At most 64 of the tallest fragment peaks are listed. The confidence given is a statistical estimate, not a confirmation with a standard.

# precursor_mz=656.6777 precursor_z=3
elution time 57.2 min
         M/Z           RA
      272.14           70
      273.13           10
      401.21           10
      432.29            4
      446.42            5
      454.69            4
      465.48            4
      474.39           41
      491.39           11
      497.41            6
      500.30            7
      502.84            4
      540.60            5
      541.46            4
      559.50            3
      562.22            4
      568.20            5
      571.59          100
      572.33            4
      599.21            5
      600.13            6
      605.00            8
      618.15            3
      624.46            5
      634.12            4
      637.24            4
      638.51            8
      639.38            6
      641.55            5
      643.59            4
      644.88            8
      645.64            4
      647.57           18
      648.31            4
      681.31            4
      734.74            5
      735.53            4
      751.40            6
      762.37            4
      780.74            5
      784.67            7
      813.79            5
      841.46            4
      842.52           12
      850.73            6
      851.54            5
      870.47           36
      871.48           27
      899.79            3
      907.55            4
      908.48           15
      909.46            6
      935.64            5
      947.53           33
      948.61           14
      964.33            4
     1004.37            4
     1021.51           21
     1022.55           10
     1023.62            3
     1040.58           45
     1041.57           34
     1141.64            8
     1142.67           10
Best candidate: GLNC(cam)HVNLIPVNHVPER - very high
Modified residues: carbamidomethylation on C4
Elemental formula: C85H138N28O24S
Bonds covered: 8 of 16
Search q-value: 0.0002
Protein match: Probable dual-specificity RNA methyltransferase RlmN (rlmN, A6QGB8)
Observed mass: 1967.011 Da
Assigned peaks:
y3: 401.21
b8^2: 454.69
y8^2: 474.39
y4: 500.30
b6: 681.31
y6: 751.40
y13^2: 762.37
y14^2: 842.52
b8: 908.48
b8 13C: 909.46
y8: 947.53
y8 13C: 948.61
b9: 1021.51
b9 13C: 1022.55

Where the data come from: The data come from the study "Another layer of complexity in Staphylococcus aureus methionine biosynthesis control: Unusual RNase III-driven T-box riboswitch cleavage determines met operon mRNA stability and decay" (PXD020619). The sample analysed here came from Staphylococcus aureus subsp. aureus str. Newman. Recorded for this sample: strain: Newman; material: cells; medium: chemically defined medium without methionine; treatment: methionine addition after methionine deprivation; dose: 10 mM methionine; time: 60 min after methionine addition; method: Orbitrap Elite, label-free. Peptides were produced with trypsin as the protease. The method of fragmentation was CID. Expect fragment mass errors of up to 0.5 m/z.